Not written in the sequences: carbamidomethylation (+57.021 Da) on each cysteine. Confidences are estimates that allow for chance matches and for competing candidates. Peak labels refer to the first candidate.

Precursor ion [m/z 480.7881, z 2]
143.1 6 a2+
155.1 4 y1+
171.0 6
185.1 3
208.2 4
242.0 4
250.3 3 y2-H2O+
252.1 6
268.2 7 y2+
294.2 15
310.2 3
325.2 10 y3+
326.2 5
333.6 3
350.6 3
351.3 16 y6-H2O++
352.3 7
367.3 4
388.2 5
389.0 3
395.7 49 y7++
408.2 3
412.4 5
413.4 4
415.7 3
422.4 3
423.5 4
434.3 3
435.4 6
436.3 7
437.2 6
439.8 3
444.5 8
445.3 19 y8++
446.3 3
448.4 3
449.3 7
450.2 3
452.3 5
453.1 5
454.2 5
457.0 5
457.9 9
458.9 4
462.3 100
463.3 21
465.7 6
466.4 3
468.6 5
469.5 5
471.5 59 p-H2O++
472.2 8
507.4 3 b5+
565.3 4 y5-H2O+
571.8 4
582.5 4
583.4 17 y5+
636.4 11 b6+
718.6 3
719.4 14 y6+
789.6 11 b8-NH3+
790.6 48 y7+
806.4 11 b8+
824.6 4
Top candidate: AVAK(+8)EEGLK(+8)
Conf.: secure
Other contenders: n/a
Mods: a heavy SILAC label on K4 and a heavy SILAC label on K9
Precursor mass error: -0.6 ppm
Matched intensity: 46%
Backbone bonds with an ion: 8 of 8
Protein's organism: Staphylococcus aureus
Observed mass: 959.562 Da

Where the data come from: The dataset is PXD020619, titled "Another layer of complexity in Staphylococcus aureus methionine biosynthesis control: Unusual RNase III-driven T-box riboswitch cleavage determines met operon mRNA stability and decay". The sample originates from Staphylococcus aureus subsp. aureus str. Newman. Protein digestion was performed with trypsin. The peptide ions were fragmented by CID. The fragment scans are low resolution (about ±0.5 m/z).